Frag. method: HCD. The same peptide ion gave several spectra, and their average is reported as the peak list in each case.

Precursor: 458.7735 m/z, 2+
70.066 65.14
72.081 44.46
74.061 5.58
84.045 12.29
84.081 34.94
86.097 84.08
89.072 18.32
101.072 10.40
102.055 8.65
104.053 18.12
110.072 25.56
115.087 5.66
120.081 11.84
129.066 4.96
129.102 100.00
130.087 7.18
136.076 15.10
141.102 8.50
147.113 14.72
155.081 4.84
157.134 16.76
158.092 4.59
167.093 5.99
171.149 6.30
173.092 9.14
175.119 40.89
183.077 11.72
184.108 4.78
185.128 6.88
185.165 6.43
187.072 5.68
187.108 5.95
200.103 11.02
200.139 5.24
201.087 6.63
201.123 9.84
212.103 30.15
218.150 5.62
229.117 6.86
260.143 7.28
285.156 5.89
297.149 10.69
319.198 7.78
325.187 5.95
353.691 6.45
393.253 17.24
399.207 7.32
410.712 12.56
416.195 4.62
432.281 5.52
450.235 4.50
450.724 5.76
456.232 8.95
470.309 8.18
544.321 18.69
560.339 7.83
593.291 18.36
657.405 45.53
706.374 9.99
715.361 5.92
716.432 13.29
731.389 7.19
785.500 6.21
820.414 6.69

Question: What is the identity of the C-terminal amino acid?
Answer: Arginine, written R.

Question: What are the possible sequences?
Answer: MKLQQLR 98%

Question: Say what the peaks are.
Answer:
84.045: immonium Q-NH3
84.081: immonium K-NH3
86.097: immonium L/I
101.072: immonium Q
104.053: immonium M
158.092: y1-NH3
175.119: y1
260.143: b2
393.253: y6(2+)
544.321: y4
657.405: y5
785.500: y6

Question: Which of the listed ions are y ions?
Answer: y1, y4, y5 and y6.

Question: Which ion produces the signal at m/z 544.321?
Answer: What appears at m/z 544.321 is y4, namely the last 4 residues (QQLR), charge 1+.